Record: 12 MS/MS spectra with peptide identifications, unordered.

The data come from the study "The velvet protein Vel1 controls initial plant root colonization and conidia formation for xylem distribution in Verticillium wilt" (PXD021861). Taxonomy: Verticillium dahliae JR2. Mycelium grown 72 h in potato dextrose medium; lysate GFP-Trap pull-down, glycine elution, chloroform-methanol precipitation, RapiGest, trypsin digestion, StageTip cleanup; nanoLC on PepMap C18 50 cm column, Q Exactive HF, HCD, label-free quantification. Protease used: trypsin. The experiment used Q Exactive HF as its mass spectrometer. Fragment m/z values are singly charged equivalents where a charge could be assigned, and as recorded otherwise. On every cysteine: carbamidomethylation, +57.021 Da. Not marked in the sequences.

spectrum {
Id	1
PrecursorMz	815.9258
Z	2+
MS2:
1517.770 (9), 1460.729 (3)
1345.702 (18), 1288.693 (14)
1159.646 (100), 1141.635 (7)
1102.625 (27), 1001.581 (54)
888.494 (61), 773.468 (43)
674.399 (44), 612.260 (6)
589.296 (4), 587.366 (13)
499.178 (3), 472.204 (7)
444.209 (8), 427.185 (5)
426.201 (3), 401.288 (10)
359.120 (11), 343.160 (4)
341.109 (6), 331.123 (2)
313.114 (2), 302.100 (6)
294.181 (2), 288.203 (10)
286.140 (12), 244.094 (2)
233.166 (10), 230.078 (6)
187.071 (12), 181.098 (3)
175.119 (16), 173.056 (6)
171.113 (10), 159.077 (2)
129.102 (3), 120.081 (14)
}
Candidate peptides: {"LGDGEGTLDVSWLLR": "almost certain"}
Peak assignments: 159.077 internal-GT; 171.113 b2; 173.056 internal-GD; 175.119 y1; 187.071 internal-GE; 230.078 internal-GDG; 244.094 internal-GEG; 286.140 b3; 288.203 y2; 302.100 internal-DGE; 343.160 b4; 359.120 internal-GDGE; 401.288 y3; 444.209 a5; 472.204 b5; 587.366 y4; 612.260 b7-H2O; 674.399 y5; 773.468 y6; 888.494 y7; 1001.581 y8; 1102.625 y9; 1141.635 y10-H2O; 1159.646 y10; 1288.693 y11; 1345.702 y12; 1460.729 y13; 1517.770 y14

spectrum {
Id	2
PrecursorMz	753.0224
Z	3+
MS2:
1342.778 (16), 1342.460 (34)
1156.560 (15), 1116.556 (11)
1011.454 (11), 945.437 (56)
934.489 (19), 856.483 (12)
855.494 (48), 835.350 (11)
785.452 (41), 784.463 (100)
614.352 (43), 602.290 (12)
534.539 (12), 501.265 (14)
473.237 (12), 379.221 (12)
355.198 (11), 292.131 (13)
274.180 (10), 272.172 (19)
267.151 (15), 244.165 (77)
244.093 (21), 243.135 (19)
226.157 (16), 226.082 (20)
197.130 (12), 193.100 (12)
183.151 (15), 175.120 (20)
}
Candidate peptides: {"AGYQDQEGYENFAGLLEQPK": "highly likely"}
Peak assignments: 226.157 y2-H2O; 243.135 internal-LE; 244.093 internal-QD; 244.165 y2; 292.131 b3; 355.198 y3-NH3; 501.265 y4; 614.352 y5; 784.463 y7; 855.494 y8

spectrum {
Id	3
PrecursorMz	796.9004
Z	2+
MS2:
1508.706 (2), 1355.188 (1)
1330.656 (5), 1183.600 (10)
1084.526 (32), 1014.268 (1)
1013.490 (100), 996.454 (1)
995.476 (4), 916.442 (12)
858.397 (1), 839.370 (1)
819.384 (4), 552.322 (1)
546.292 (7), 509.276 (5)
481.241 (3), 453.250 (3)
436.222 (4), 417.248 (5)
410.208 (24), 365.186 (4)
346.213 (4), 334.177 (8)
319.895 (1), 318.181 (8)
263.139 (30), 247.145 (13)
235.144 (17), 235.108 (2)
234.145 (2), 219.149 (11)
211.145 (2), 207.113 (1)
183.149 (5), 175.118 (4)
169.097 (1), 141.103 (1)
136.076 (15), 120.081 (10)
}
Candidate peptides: {"YVFVAPPSADELER": "almost certain"}
Peak assignments: 120.081 F immonium; 136.076 Y immonium; 141.103 internal-AP-CO; 169.097 internal-AP; 175.118 y1; 219.149 internal-VF-CO; 235.144 a2; 247.145 internal-VF; 263.139 b2; 318.181 internal-FVA; 346.213 internal-VFV; 410.208 b3; 417.248 y3; 509.276 b4; 546.292 y4; 819.384 y7; 916.442 y8; 995.476 y9-H2O; 996.454 y9-NH3; 1013.490 y9; 1084.526 y10; 1183.600 y11; 1330.656 y12

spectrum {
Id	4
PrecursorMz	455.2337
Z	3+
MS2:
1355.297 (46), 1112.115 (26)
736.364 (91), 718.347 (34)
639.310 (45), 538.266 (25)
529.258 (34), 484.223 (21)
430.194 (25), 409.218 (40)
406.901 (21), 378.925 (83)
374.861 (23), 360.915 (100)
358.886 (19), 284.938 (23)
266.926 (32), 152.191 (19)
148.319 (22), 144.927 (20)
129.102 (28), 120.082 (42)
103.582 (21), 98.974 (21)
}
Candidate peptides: {"ADKDVVPTEAYR": "almost certain"}
Peak assignments: 409.218 y3; 430.194 b4; 529.258 b5; 538.266 y4; 639.310 y5; 718.347 y6-H2O; 736.364 y6

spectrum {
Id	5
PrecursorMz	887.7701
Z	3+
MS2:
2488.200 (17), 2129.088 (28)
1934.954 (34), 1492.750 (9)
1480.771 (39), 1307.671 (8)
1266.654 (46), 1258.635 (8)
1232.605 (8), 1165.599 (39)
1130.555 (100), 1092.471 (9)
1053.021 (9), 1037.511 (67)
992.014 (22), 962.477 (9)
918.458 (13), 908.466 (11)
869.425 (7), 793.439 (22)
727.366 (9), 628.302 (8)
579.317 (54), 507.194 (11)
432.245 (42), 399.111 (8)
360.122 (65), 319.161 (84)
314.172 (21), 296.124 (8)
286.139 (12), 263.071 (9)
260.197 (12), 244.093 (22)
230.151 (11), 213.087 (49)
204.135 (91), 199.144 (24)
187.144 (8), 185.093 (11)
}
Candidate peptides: {"VVDQDGIVVDESFKPDLSDDEVIK": "highly likely"}
Peak assignments: 199.144 b2; 260.197 y2; 286.139 internal-DGI; 314.172 b3; 727.366 b7; 908.466 b9-NH3; 918.458 y16(2+); 1053.021 y19(2+); 1130.555 y10; 1258.635 y11; 1492.750 y13; 1934.954 y17

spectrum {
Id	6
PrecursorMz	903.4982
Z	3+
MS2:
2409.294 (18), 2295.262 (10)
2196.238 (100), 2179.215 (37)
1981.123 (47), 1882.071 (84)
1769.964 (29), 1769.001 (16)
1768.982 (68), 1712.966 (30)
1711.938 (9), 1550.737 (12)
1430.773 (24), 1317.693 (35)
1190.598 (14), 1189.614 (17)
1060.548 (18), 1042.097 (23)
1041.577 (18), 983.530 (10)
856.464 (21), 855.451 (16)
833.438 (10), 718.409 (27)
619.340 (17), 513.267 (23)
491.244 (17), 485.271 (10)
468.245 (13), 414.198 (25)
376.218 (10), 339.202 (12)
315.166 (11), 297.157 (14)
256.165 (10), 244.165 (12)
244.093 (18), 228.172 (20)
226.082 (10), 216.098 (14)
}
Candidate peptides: {"AVENVNTVIGPALIKENIDVKDQTK": "almost certain"}
Peak assignments: 216.098 internal-NT; 226.082 internal-EN-H2O; 228.172 internal-VK; 244.093 internal-EN; 297.157 internal-VNT-H2O; 315.166 internal-VNT; 339.202 internal-IGPA; 376.218 y3; 414.198 b4; 485.271 a5; 491.244 y4; 513.267 b5; 619.340 y5; 718.409 y6; 833.438 y7; 1041.577 y19(2+); 1060.548 y9; 1189.614 y10; 1317.693 y11; 1430.773 y12; 1711.938 y15; 1768.982 y16; 1882.071 y17; 1981.123 y18; 2179.215 y20-NH3; 2196.238 y20; 2295.262 y21; 2409.294 y22

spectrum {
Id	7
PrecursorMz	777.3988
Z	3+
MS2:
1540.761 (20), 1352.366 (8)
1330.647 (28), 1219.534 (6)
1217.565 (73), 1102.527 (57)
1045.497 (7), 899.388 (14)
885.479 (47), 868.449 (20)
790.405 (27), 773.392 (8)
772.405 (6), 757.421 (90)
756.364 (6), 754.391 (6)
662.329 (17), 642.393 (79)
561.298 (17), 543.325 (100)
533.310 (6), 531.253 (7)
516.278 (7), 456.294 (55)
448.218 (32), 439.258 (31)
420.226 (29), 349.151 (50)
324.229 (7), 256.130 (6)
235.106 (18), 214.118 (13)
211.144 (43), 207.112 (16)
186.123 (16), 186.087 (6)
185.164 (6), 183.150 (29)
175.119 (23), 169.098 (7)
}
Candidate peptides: {"YANVITQPLIDGCQDVSPAIR": "almost certain"}
Peak assignments: 169.098 internal-PA; 175.119 y1; 183.150 internal-PL-CO; 186.087 internal-AN; 186.123 internal-NV-CO; 207.112 a2; 211.144 internal-PL; 214.118 internal-NV; 235.106 b2; 256.130 internal-SPA; 324.229 internal-PLI; 349.151 b3; 420.226 a4; 439.258 y4-NH3; 448.218 b4; 456.294 y4; 533.310 a5; 543.325 y5; 561.298 b5; 642.393 y6; 757.421 y7; 772.405 b7-H2O; 773.392 b7-NH3; 790.405 b7; 868.449 y8-NH3; 885.479 y8; 1045.497 y9; 1102.527 y10; 1217.565 y11; 1330.647 y12; 1540.761 y14

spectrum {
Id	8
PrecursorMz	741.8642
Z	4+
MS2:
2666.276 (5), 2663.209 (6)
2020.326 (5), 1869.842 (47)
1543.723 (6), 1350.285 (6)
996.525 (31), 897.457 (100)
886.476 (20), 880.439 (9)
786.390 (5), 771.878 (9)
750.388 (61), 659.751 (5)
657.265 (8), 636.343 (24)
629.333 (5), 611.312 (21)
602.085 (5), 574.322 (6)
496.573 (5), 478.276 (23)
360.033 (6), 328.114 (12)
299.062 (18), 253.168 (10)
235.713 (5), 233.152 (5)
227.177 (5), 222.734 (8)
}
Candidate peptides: {"IRPEDFKPLSEDDPDDVVFNSAFGVR": "highly likely"}
Peak assignments: 253.168 b2-NH3; 328.114 internal-DDP; 478.276 y4; 611.312 b5; 636.343 y6; 750.388 y7; 771.878 b13(2+); 880.439 y8-NH3; 886.476 b7; 897.457 y8; 996.525 y9; 1869.842 b16

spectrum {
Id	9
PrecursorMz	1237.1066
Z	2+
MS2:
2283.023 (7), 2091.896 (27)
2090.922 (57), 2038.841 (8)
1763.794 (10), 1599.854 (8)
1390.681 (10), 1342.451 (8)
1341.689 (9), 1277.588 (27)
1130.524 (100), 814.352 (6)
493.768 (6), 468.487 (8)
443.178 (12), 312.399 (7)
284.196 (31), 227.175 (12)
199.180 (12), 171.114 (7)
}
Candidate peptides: {"LLGVPTEDEELFPEWDEWLR": "highly likely"}
Peak assignments: 171.114 internal-LG; 199.180 a2; 227.175 b2; 284.196 b3; 443.178 internal-PTED; 1130.524 y8; 1277.588 y9; 1390.681 y10; 1763.794 y13; 2090.922 y16

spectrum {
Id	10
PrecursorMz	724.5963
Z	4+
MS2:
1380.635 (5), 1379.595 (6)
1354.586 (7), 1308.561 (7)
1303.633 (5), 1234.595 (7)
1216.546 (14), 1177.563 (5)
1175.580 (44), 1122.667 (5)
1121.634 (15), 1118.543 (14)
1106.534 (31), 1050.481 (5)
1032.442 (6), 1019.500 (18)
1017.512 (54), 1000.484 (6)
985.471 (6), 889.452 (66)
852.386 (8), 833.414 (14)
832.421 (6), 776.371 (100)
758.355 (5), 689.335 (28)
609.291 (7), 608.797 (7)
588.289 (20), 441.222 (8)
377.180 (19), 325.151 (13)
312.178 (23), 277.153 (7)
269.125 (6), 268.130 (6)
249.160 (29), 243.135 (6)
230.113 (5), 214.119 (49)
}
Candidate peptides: {"NVYLYDTHSGIEEAQGTQISTFEHR": "almost certain"}
Peak assignments: 214.119 b2; 230.113 internal-TQ; 243.135 internal-IE; 249.160 internal-YL-CO; 277.153 internal-YL; 312.178 y2; 377.180 b3; 441.222 y3; 588.289 y4; 689.335 y5; 758.355 y6-H2O; 776.371 y6; 852.386 b7-NH3; 889.452 y7; 1000.484 y8-NH3; 1017.512 y8; 1118.543 y9; 1175.580 y10; 1303.633 y11

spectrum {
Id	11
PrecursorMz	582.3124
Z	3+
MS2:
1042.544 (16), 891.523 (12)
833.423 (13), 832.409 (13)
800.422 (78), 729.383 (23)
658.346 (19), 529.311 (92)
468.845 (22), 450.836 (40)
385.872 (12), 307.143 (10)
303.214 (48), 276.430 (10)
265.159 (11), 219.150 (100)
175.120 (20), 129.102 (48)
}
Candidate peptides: {"FVQAEKEIAAEPEKR": "almost certain"}
Peak assignments: 175.120 y1; 219.150 a2; 265.159 y4(2+); 303.214 y2; 529.311 y4; 658.346 y5; 729.383 y6; 800.422 y7; 832.409 b7; 1042.544 y9

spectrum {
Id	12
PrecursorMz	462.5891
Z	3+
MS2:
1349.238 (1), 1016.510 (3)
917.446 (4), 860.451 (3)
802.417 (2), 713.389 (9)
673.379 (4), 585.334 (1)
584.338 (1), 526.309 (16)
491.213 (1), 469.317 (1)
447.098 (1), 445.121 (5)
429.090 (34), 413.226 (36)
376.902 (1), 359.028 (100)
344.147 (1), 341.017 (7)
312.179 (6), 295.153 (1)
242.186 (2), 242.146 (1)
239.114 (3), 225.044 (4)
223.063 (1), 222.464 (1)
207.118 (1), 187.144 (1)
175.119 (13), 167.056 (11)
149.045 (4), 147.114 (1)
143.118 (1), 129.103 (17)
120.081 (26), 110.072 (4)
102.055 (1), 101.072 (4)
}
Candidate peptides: {"GALKVDEFITHR": "almost certain"}
Peak assignments: 101.072 a2; 102.055 E immonium; 110.072 H immonium; 120.081 F immonium; 175.119 y1; 207.118 y3(2+); 239.114 internal-TH; 242.146 b3; 242.186 internal-LK; 295.153 y2-NH3; 312.179 y2; 344.147 internal-VDE; 413.226 y3; 469.317 b5; 491.213 internal-VDEF; 526.309 y4; 584.338 b6; 673.379 y5; 713.389 b7; 802.417 y6; 860.451 b8; 917.446 y7; 1016.510 y8